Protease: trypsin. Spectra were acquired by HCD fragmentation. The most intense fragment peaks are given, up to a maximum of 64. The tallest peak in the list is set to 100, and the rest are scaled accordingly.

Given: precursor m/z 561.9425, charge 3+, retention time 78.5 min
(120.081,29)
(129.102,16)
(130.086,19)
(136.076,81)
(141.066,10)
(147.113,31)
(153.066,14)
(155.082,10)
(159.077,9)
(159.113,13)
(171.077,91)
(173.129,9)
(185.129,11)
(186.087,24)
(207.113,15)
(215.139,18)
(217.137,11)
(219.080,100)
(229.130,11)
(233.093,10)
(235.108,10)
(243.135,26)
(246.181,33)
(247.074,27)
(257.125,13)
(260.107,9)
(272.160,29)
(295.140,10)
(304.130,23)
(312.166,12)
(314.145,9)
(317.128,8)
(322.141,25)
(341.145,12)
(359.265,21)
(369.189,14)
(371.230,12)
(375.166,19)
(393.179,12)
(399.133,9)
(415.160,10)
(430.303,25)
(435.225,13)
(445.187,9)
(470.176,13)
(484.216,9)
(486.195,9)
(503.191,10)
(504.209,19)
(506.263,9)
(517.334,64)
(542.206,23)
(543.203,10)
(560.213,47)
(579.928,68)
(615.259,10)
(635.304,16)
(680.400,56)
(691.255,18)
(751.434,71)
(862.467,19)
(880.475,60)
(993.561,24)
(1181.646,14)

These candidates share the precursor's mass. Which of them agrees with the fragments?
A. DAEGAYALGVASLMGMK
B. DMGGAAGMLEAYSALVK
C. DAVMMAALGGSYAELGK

B

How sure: firm, 99%
Explained peaks:
129.102 → y1-H2O
130.086 → y1-NH3
136.076 → immonium Y
141.066 → int(SA-H2O)
147.113 → y1
159.077 → int(SA)
185.129 → int(AL)
186.087 → int(GGA)
207.113 → int(AY-CO)
215.139 → int(LE-CO)
219.080 → a2
235.108 → int(AY)
243.135 → int(LE)
246.181 → y2
247.074 → b2
257.125 → int(GGAA)
260.107 → int(AGM)
272.160 → int(SAL)
304.130 → int(AYS-H2O)
317.128 → int(MGGA)
322.141 → int(AYS)
359.265 → y3
371.230 → int(SALV)
393.179 → int(AYSA)
430.303 → y4
435.225 → int(YSAL)
503.191 → b6
517.334 → y5
542.206 → b7-H2O
560.213 → b7
680.400 → y6
691.255 → b8
751.434 → y7
862.467 → y8-H2O
880.475 → y8
993.561 → y9